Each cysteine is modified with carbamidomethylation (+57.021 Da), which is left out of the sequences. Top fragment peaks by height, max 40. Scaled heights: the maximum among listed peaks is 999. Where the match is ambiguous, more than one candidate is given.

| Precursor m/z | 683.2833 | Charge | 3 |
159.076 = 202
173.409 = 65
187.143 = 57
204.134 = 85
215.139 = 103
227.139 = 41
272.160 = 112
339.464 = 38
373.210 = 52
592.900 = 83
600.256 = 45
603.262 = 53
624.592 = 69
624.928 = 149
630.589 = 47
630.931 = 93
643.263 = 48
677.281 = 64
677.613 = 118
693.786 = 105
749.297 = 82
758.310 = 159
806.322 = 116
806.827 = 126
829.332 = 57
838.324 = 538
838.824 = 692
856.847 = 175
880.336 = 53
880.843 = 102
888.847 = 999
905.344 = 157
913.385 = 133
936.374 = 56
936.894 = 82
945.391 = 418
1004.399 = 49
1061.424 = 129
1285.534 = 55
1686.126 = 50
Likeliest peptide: SALTCETSHGVCAM[+15.9949]CYGK - almost certain, 99%
Modifications: oxidation on M14
Molecular formula: C81H130N24O30S4
Precursor mass error: +0.6 ppm
Share of listed intensity explained: 87%
Backbone bonds with an ion: 10 of 17
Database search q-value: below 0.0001
Source protein: DNA-directed RNA polymerase subunit beta' (rpoC, A0A0D8FX28)
Organism: Ferrimicrobium acidiphilum
Residues whose order the peaks leave open: S1-A2, S8-H9, C12-Y16, G17-K18
Assignments: y15²⁺ 888.847, y14²⁺ iso1 838.824, y14²⁺ 838.324, y16²⁺ 945.391, b2 159.076, y15-CH4SO²⁺ 856.847, y13²⁺ 758.310, y7 905.344, y16-CH4SO²⁺ 913.385, y9 1061.424, y14-CH4SO²⁺ iso1 806.827, precursor-NH3³⁺ 677.613, y14-CH4SO²⁺ 806.322, b3 272.160, y12²⁺ 693.786, LT internal 215.139, y15-NH3²⁺ iso1 880.843, y2 204.134, y15³⁺ 592.900, y13-H2O²⁺ 749.297, precursor-H2O³⁺ 677.281, LT-CO internal 187.143, y16-H2O²⁺ 936.374, y11 1285.534, y15-NH3²⁺ 880.336, b4 373.210, y8 1004.399, y11²⁺ 643.263

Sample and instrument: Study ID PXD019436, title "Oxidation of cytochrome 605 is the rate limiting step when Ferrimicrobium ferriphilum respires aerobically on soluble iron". Species: Ferrimicrobium acidiphilum DSM 19497. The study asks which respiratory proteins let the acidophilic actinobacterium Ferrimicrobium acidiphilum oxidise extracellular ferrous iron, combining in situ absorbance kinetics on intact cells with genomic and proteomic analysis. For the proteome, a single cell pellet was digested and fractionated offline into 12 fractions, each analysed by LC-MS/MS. Proteins were subjected to digestion with trypsin. Instrument used: Orbitrap Fusion. Fragmentation used: HCD.